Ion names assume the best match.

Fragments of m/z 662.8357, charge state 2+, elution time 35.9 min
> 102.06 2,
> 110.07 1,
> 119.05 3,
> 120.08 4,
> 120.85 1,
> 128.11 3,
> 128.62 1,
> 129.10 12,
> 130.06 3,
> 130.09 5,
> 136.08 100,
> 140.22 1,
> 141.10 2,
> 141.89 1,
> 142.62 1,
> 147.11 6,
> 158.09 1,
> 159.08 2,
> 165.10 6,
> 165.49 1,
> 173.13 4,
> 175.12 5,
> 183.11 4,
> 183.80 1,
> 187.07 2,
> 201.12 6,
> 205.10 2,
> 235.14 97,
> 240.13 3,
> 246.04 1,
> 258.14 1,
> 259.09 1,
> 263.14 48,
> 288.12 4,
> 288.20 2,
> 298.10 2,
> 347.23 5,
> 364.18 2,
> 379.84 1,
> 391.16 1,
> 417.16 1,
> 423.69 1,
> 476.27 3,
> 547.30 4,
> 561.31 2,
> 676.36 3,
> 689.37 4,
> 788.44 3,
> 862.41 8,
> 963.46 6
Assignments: 102.06 imm. E, 129.10 y1-H2O, 130.09 y1-NH3, 136.08 imm. Y, 147.11 y1, 159.08 int. TG, 173.13 int. VT-CO, 183.11 int. VT-H2O, 187.07 int. GE, 201.12 int. VT, 235.14 a2, 240.13 int. VTG-H2O, 258.14 int. VTG, 259.09 int. EE, 263.14 b2, 288.12 int. TGE, 347.23 y3, 364.18 int. YVT, 476.27 y4, 547.30 y5, 676.36 y6, 862.41 y8, 963.46 y9
Rank 1: VYVTGEEAESLK (confidence 99%)
Mods: none
Elemental formula: C58H93N13O22
Calculated monoisotopic mass: 1323.6558 Da
Error: +0.8 ppm
Matched intensity: 85%
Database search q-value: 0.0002
Neutral mass: 1323.657 Da
Residues whose order the peaks leave open: V1-Y2, G5-E6, S10-L11

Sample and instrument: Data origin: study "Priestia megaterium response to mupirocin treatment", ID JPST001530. Species of origin: Priestia megaterium NBRC 15308 = ATCC 14581. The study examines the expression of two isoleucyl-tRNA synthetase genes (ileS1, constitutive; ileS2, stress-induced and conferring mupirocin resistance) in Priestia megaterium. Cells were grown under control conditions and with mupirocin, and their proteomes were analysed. Sample conditions: strain: NBRC 15308 (ATCC 14581). Proteolysis: trypsin. Measured on Q Exactive.